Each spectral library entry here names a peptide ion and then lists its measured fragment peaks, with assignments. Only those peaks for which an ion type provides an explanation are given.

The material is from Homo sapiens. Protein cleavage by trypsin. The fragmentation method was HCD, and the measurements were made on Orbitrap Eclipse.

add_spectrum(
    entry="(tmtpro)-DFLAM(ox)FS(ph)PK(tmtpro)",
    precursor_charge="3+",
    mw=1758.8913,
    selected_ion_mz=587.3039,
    mz=[120.0803, 274.6895, 305.2131, 382.7337, 420.2401, 451.3196, 539.3140, 548.3721, 567.3094, 617.3907, 652.3976, 680.3924, 751.4301, 764.4635, 834.4707, 898.4599],
    intensity=[26, 27, 25, 14, 37, 64, 16, 56, 100, 23, 14, 77, 79, 22, 11, 15],
    assignment=["immonium F", "y2 2+", "whole tag", "y4-H3PO4 2+", "b1", "y1", "a2", "y2", "b2", "y3-H3PO4", "a3", "b3", "b4", "y4-H3PO4", "b5-CH4SO", "b5"]
)
Conf.: confident

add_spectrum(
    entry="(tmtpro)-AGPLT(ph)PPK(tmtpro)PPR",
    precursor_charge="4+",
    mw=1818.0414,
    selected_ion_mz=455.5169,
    mz=[175.1185, 185.1154, 255.1447, 272.1712, 305.2139, 332.5484, 348.2561, 351.2133, 352.1971, 369.2237, 376.2510, 401.2663, 405.2776, 433.2724, 449.7927, 489.8061, 498.3190, 502.3667, 530.3616, 539.8376, 596.3792, 615.4142, 643.4087, 673.4160, 726.4446, 898.5768],
    intensity=[5, 1, 3, 3, 9, 3, 5, 1, 9, 15, 18, 3, 2, 100, 33, 2, 21, 1, 4, 12, 4, 5, 5, 2, 5, 5],
    assignment=["y1", "y3 2+", "y2-NH3", "y2", "whole tag", "y6 3+", "a1", "y3-H2O", "y3-NH3", "y3", "b1", "y4 2+", "a2", "b2", "y5 2+", "y6-NH3 2+", "y6 2+", "PK(tmtpro)-CO internal", "PK(tmtpro) internal", "y7-H3PO4 2+", "y8-H3PO4 2+", "a4", "b4", "y10-H3PO4 2+", "b5-H3PO4", "y5"]
)
Conf.: confident

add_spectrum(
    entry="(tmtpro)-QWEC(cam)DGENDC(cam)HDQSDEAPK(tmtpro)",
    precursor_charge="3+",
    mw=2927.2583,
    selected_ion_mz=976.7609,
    mz=[110.0709, 253.0922, 298.0955, 305.2132, 405.2776, 413.1226, 433.2723, 451.3195, 541.1818, 548.3716, 591.3580, 619.3484, 619.4073, 730.4385, 748.3930, 748.4459, 863.4767, 950.5096, 1023.4489, 1078.5641, 1193.5919, 1209.5117, 1323.5581],
    intensity=[17, 7, 7, 11, 9, 7, 35, 19, 5, 100, 7, 9, 17, 6, 20, 7, 10, 9, 11, 7, 6, 7, 5],
    assignment=["immonium H", "HD internal", "C(cam)H internal", "whole tag", "a1", "DC(cam)H internal", "b1", "y1", "C(cam)HDQ internal", "y2", "a2", "b2", "y3", "y4-H2O", "b3", "y4", "y5", "y6", "b5", "y7", "y8", "b7", "b8"]
)
Conf.: confident

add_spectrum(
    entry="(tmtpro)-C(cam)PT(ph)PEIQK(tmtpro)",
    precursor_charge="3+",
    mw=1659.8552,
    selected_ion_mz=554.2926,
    mz=[199.1072, 209.0916, 226.1632, 227.1021, 242.1494, 281.6792, 290.1928, 305.2139, 340.1860, 437.2495, 450.7769, 451.3195, 459.7820, 465.2444, 561.3672, 562.2968, 562.3512, 579.3777, 645.3339, 692.4613, 803.4924, 821.5033, 871.4279, 918.5550, 969.4038, 984.5104],
    intensity=[11, 8, 3, 20, 2, 9, 2, 11, 3, 15, 2, 47, 2, 100, 8, 2, 23, 48, 55, 19, 6, 6, 13, 2, 5, 2],
    assignment=["PE-CO internal", "PE-H2O internal", "y1 2+", "PE internal", "IQ internal", "y2-NH3 2+", "y2 2+", "whole tag", "PEI internal", "a1", "y5-H2O 2+", "y1", "y5 2+", "b1", "y2-H2O", "b2", "y2-NH3", "y2", "b3-H3PO4", "y3", "y4-H2O", "y4", "b5-H3PO4", "y5", "b5", "b6-H3PO4"]
)
Conf.: confident

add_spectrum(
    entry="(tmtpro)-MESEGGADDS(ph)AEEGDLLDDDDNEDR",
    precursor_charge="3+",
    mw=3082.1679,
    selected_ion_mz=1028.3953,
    mz=[158.0919, 175.1184, 231.0605, 241.0812, 244.0921, 259.0917, 273.1186, 290.1451, 302.0974, 305.2139, 408.2592, 419.1873, 436.2543, 516.2034, 533.2301, 537.3019, 565.2966, 634.3181, 648.2568, 652.3284, 753.3754, 763.2831, 763.3597, 781.3705, 838.3918, 877.4020, 878.3092, 895.4127, 938.4548, 948.4390, 966.4498, 976.3154, 993.3355, 1081.4758, 1106.4191, 1196.5032, 1219.5031, 1265.5239, 1334.5303, 1335.5331, 1336.5582, 1391.5502],
    intensity=[10, 78, 10, 17, 11, 9, 10, 41, 15, 9, 15, 12, 54, 15, 92, 9, 66, 16, 63, 43, 18, 57, 15, 74, 43, 12, 63, 75, 18, 9, 58, 11, 100, 57, 70, 16, 33, 18, 9, 9, 14, 27],
    assignment=["y1-NH3", "y1", "DD internal", "EE-H2O internal", "NE internal", "EE internal", "y2-NH3", "y2", "ADD internal", "whole tag", "a1", "y3", "b1", "y4-NH3", "y4", "a2", "b2", "b3-H2O", "y5", "b3", "a4", "y6", "b4-H2O", "b4", "b5", "b6-H2O", "y7", "b6", "a7", "b7-H2O", "b7", "y8-NH3", "y8", "b8", "y9", "b9", "y10", "b10-H3PO4", "y11", "y11 isotope", "b11-H3PO4", "y12"]
)
Conf.: confident